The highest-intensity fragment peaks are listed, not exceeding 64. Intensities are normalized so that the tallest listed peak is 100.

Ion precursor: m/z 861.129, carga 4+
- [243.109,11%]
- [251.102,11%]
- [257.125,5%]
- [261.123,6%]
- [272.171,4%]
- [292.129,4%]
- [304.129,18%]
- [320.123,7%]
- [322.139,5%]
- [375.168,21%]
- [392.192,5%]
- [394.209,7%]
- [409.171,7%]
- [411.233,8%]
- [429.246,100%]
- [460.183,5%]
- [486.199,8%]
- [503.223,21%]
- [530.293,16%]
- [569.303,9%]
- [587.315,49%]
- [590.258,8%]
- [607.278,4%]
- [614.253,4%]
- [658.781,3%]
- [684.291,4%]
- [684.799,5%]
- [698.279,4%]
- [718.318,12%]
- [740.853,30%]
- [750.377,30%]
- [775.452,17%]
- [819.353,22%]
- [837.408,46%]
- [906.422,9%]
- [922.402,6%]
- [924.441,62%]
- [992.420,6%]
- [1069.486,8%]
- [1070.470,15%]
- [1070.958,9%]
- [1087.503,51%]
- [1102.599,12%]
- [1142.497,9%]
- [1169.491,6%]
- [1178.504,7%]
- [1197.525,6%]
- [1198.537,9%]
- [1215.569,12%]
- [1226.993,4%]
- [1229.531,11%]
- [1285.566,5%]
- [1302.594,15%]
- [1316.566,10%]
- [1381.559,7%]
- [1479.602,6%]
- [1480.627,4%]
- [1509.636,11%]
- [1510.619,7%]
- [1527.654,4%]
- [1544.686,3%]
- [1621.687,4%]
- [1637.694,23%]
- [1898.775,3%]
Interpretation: ASYSSGYQSHQGQQQPYNQSQYSSYGTPQGK - confident, 99%
Modified residues: none
Backbone bonds with an ion: 14 of 30
Protein: Interleukin enhancer-binding factor 3 (Ilf3, Q9Z1X4)
Protein's organism: Mus musculus
Observed mass: 3440.487 Da
Fragment ions: 243.109 is internal NQ; 251.102 is internal SY; 257.125 is internal QQ; 261.123 is internal PY; 292.129 is internal YQ; 304.129 is b3-H2O; 322.139 is b3; 375.168 is internal PYN; 409.171 is b4; 411.233 is y4-H2O; 429.246 is y4; 503.223 is internal QPYN; 530.293 is y5; 569.303 is y6-H2O; 587.315 is y6; 590.258 is internal PYNQS; 698.279 is b7-H2O; 718.318 is internal PYNQSQ; 750.377 is y7; 819.353 is b15++; 837.408 is y8; 906.422 is y9-H2O; 924.441 is y9; 1069.486 is y10-H2O; 1087.503 is y10; 1169.491 is b21-NH3++; 1198.537 is y11-NH3; 1215.569 is y11; 1285.566 is y12-NH3; 1302.594 is y12; 1509.636 is b14; 1544.686 is y14; 1637.694 is b15

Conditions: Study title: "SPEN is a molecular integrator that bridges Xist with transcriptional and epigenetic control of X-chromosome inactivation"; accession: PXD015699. Derived from Mus musculus. The peptides result from digestion with trypsin. Fragmentation was carried out by HCD, with Q Exactive HF-X as the instrument.